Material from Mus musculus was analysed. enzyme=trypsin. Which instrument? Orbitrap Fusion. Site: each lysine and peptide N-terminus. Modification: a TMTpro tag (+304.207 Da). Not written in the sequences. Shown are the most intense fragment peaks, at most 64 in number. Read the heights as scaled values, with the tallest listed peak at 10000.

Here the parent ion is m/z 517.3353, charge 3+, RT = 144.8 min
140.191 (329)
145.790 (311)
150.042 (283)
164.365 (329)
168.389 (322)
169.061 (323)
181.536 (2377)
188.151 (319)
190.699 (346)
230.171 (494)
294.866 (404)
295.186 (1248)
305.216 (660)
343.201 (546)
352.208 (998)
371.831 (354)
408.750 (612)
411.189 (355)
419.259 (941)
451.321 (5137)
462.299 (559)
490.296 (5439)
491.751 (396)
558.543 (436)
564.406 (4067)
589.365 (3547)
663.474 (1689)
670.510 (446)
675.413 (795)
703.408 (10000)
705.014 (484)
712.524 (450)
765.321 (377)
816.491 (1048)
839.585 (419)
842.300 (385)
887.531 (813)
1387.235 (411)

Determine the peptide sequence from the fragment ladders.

The 3+ precursor ion, m/z 517.3353, has neutral mass 1548.984 Da.

We read the y series from the C-terminus, starting from water plus a proton (19.018):
y1 451.321: +432.303 = K(+304.21)
y2 564.406: +113.085 = L/I
y3 663.474: +99.068 = V
MH+ - last y ion: 886.52 = residues left unassigned

Starting from a proton (1.007), the b series reads from the N-terminus:
b1 419.259: +418.252 = N with the terminal +304.21
b2 490.296: +71.037 = A
b3 589.365: +99.069 = V
b4 703.408: +114.043 = N
b5 816.491: +113.083 = L/I
b6 887.531: +71.040 = A
What remains between the final b ion and the whole peptide (MH+, less water)? 644.45 = residues left unassigned

So the match is NAVNLAVLK, and its mass works out to 1548.985 Da. The masses do not tell L from I, so that choice is not read from the ladders.

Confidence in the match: almost certain
Interpreted peaks:
  451.321 y1+
  564.406 y2+
  663.474 y3+
  419.259 b1+
  490.296 b2+
  589.365 b3+
  703.408 b4+
  816.491 b5+
  887.531 b6+
  462.299 a2+
  675.413 a4+
  305.216 tag ion